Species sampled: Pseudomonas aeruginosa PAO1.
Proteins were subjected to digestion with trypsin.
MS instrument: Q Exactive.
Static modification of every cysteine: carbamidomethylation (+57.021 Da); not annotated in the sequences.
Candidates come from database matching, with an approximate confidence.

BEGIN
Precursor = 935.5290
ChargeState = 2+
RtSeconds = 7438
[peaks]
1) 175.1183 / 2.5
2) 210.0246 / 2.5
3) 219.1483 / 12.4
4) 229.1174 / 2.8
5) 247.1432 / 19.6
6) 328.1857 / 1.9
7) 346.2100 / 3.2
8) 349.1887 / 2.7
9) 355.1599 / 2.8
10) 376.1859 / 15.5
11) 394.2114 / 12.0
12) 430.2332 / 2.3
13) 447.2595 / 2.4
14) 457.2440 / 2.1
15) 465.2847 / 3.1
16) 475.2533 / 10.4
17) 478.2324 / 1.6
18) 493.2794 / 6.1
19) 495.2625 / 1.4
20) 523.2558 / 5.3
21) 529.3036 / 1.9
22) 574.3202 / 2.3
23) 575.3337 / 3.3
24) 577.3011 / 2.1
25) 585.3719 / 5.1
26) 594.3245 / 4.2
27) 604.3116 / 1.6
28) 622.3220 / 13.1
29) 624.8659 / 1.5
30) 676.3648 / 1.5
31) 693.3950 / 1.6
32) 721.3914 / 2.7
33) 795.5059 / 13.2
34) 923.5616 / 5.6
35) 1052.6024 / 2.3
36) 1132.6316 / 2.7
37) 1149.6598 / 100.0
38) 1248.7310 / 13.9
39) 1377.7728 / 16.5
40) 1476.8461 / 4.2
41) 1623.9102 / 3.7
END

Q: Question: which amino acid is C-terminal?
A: R, that is, arginine.

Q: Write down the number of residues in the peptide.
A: Length: 16 residues.

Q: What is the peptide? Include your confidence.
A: FVFVEVPEQPLPSLLR
Conf.: 99%

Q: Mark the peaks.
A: 175.12 is y1, 219.15 is a2, 229.12 is int(VE), 247.14 is b2, 328.19 is int(VEV), 346.21 is int(VFV), 355.16 is int(PEQ), 376.19 is int(FVE), 394.21 is b3, 465.28 is a4, 475.25 is int(VFVE), 493.28 is b4, 575.33 is y10^2+, 585.37 is y5, 594.32 is a5, 604.31 is b5-H2O, 622.32 is b5, 624.87 is y11^2+, 693.40 is a6, 721.39 is b6, 795.51 is y7, 923.56 is y8, 1052.60 is y9, 1132.63 is y10-NH3, 1149.66 is y10, 1248.73 is y11, 1377.77 is y12, 1476.85 is y13, 1623.91 is y14

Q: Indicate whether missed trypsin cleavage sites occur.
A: No site was missed.